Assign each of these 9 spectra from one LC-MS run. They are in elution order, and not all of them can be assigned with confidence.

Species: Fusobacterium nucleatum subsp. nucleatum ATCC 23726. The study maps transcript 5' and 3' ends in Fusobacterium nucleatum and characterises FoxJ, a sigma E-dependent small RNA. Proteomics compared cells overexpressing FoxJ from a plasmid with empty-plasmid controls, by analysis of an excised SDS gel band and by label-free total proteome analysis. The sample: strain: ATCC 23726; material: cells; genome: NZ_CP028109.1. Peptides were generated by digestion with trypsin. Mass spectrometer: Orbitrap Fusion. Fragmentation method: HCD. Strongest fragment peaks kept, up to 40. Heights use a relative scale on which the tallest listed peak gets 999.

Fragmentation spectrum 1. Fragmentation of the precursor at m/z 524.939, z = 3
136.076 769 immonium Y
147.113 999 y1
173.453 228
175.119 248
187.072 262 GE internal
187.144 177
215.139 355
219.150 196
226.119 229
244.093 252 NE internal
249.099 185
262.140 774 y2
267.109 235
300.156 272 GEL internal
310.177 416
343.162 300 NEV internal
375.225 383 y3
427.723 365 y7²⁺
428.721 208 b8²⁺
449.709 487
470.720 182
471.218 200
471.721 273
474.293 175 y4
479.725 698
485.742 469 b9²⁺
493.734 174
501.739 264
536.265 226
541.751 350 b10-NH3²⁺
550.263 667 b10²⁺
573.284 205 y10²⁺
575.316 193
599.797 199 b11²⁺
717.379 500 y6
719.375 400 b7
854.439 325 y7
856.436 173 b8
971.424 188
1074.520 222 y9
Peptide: KGELAGYHNEVLDK
Assignment confidence: confident
Theoretical neutral mass: 1571.7944 Da | From protein: ABC transporter, substrate-binding protein, family 5 (HMPREF0397_0770, D5RC35)

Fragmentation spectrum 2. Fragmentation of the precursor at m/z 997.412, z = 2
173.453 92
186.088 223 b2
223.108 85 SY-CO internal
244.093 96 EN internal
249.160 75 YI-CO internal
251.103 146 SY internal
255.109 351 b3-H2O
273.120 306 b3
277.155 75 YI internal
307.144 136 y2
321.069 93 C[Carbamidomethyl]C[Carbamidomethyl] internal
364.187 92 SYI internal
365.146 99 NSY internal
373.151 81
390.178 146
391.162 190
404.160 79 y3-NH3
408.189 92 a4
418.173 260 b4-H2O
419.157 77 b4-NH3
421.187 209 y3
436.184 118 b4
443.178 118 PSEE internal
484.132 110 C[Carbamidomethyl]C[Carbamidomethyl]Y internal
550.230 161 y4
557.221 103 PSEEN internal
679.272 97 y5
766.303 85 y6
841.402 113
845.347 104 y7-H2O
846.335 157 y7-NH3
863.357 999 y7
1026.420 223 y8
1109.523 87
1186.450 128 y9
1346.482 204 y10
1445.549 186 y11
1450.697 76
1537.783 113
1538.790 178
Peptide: ANSYIVC[Carbamidomethyl]C[Carbamidomethyl]YPSEENC[Carbamidomethyl]K
Assignment confidence: confident
Theoretical neutral mass: 1992.8016 Da | From protein: Uncharacterized protein (HMPREF0397_1329, D5RDP4)

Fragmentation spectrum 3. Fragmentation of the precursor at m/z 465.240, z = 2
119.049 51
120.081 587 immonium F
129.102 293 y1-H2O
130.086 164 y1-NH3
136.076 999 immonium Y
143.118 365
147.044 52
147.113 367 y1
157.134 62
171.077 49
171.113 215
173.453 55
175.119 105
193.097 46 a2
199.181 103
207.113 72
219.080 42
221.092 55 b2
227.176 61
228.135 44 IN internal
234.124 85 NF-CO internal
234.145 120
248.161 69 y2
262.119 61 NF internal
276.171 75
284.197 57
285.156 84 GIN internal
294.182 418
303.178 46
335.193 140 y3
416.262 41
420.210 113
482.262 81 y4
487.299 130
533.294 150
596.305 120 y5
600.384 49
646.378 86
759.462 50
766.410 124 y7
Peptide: YGINFSTK
Assignment confidence: confident
Theoretical neutral mass: 928.4654 Da | From protein: Transcriptional regulator, LysR family (HMPREF0397_1536, D5REA1)
Looks chimeric with: AVIILGESK (2+, m/z 465.29): 171.113 b2 | 234.145 y2 | 284.197 b3 | 420.210 y4 | 533.294 y5 | 646.378 y6 | 759.462 y7

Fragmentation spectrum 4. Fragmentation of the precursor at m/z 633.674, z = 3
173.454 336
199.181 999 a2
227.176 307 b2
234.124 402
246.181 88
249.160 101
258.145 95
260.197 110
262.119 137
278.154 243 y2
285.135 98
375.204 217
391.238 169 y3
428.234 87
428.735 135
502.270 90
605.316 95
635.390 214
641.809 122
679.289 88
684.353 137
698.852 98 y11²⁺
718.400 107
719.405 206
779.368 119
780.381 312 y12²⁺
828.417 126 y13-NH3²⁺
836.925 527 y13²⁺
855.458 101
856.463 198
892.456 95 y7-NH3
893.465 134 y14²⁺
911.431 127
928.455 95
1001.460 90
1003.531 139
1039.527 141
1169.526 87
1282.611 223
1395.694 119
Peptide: IIIYSRDEFKQDLMK
Assignment confidence: probable
Theoretical neutral mass: 1897.9972 Da | From protein: UDP-N-acetylglucosamine 4,6-dehydratase (pseB, D5RFG3)

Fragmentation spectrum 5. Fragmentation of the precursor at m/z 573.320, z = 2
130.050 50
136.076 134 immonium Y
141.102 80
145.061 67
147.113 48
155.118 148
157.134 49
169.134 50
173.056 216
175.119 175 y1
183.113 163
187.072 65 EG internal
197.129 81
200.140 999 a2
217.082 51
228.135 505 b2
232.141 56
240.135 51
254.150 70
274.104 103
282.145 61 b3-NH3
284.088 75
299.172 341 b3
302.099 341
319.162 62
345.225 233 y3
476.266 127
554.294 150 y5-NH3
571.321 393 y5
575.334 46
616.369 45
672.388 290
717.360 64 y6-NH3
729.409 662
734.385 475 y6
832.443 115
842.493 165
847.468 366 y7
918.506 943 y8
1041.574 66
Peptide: NIAIYPEGLR
Assignment confidence: confident
Theoretical neutral mass: 1144.6241 Da | From protein: Putative acyl carrier protein (HMPREF0397_0910, D5RCH5)

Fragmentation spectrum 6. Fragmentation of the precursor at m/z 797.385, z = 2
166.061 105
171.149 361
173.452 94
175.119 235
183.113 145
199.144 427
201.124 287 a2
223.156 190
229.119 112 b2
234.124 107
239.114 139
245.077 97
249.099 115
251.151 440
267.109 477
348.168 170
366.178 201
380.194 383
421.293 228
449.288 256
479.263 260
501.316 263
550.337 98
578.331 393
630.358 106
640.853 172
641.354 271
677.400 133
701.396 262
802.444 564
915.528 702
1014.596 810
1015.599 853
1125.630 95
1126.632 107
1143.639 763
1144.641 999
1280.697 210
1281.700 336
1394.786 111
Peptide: EVEDLDGLNYLEGK
Assignment confidence: possible
Looks chimeric with: VVLHEVLTAELAAAR (2+, m/z 796.46): 175.119 y1 | 199.144 b2 | 449.288 b4 | 501.316 y5 | 578.331 b5 | 630.358 y6 | 677.400 b6 | 701.396 y7 | 802.444 y8 | 915.528 y9 | 1014.596 y10 | 1143.639 y11 | 1280.697 y12

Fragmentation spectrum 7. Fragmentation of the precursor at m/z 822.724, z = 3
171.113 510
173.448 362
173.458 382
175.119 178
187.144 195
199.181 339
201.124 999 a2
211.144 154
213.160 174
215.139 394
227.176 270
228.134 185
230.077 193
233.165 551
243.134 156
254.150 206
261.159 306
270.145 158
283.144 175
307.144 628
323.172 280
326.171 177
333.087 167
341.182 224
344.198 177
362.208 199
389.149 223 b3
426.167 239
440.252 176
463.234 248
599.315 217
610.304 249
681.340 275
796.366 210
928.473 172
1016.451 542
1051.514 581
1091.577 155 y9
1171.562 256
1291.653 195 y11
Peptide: DIC[Carbamidomethyl]GDC[Carbamidomethyl]DLIIEAAIENM[Oxidation]EIKK
Assignment confidence: possible

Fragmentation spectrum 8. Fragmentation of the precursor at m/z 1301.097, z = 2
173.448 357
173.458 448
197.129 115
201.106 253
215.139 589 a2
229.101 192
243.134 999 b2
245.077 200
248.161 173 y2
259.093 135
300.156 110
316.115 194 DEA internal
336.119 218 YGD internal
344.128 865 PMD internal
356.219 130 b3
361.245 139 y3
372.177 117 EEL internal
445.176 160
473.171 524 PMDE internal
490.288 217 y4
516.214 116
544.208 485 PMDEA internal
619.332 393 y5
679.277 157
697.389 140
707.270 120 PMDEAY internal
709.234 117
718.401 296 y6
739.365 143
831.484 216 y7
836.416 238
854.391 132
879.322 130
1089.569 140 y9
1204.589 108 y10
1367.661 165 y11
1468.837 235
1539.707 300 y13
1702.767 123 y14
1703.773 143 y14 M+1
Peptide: IEIPMDEAYGDYDEELVEELTK
Assignment confidence: confident
Theoretical neutral mass: 2600.1727 Da | From protein: Peptidyl-prolyl cis-trans isomerase (slyD, D5RCP9)

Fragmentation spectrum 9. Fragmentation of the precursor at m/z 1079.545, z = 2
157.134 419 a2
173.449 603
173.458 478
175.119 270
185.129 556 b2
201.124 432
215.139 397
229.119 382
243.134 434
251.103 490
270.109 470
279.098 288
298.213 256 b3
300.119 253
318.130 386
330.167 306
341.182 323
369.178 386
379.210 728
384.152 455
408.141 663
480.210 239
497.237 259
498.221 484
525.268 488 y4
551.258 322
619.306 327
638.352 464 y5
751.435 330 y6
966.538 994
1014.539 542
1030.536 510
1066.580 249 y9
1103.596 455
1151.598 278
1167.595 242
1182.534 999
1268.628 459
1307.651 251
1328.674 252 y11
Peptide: ALLESNAMDFSDILLNTYK
Assignment confidence: probable
Theoretical neutral mass: 2157.0664 Da | From protein: DNA 3'-5' helicase (pcrA, D5RAK1)